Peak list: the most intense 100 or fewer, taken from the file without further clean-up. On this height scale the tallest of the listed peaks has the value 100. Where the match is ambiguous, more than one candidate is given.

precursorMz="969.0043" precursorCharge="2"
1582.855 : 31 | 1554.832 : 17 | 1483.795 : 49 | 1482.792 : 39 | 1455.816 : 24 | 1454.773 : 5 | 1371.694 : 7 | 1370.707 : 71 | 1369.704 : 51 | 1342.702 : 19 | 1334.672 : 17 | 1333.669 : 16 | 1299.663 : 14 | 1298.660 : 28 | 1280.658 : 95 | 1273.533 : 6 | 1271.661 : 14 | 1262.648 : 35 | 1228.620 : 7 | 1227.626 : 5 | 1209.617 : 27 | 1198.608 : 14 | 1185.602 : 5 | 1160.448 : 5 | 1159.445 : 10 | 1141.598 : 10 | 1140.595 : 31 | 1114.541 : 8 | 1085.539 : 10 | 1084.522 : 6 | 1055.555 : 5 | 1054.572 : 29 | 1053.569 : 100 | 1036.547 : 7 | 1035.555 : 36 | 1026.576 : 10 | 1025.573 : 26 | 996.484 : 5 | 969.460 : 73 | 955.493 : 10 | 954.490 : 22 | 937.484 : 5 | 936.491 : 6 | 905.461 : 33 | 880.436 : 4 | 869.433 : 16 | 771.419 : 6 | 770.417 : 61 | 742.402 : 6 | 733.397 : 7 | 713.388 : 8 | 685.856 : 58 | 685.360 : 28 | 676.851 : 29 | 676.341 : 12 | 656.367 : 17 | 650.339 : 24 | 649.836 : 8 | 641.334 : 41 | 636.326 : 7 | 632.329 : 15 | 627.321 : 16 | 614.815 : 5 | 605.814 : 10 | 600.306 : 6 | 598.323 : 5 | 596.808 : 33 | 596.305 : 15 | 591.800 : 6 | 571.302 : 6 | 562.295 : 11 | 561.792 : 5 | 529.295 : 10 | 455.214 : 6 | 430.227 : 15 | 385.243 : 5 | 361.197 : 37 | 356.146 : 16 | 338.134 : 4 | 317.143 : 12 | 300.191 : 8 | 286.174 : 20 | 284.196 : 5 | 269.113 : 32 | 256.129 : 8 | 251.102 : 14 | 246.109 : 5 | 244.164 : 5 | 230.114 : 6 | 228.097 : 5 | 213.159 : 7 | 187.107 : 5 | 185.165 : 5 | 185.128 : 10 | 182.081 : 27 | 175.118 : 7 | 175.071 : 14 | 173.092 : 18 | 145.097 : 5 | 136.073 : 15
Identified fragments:
182.081	y1 +Y
269.113	y2 +S
356.146	y3 +S
455.214	y4 +V
173.092	b2 +TA
286.174	b3 +I
385.243	b4 +V
656.367	b6 +DR
770.417	b7 +N
954.490	b9 +PS
1053.569	b10 +V
1140.595	b11 +S
1227.626	b12 +S
1298.660	b13 +A
649.836	b13(2+)
1369.704	b14 +A
685.360	b14(2+)
1482.792	b15 +L
251.102	y2-18
338.134	y3-18
936.491	b9-18
1035.555	b10-18
561.792	b11-18(2+)
562.295	b11-17(2+)
1209.617	b12-18
605.814	b12-17(2+)
1280.658	b13-18
641.334	b13-17(2+)
676.341	b14-18(2+)
676.851	b14-17(2+)
733.397	b15-17(2+)
145.097	a2
1025.573	a10
175.071	int. SS
185.128	int. AI
185.165	int. IV-28
187.107	int. SV
213.159	int. IV
228.097	int. SSA-18
230.114	int. SAA
246.109	int. SSA
284.196	int. AIV
300.191	int. LVS
317.143	int. SSAA
136.073	imm(Y)
771.419	b7 M+1
955.493	b9 M+1
1026.576	a10 M+1
1054.572	b10 M+1
1141.598	b11 M+1
1228.620	b12 M+1
1299.663	b13 M+1
1370.707	b14 M+1
1483.795	b15 M+1
Rank 1: TAIVDRNPSVSSAALVSSY (prob. 99%)
Modifications: none; Formula: C83H137N23O30; Error: +2.0 ppm; Intensity explained: 62%; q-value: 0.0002; Protein match: Coatomer subunit gamma (SMACR_05435, A0A8S8ZPL8); Species: Sordaria macrospora; Order not fixed by the main ion series: T1-A2, D5-R6, P8-S9

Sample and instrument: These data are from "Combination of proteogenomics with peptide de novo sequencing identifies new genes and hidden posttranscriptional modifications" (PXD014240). The sample was obtained from Sordaria macrospora. enzyme=trypsin.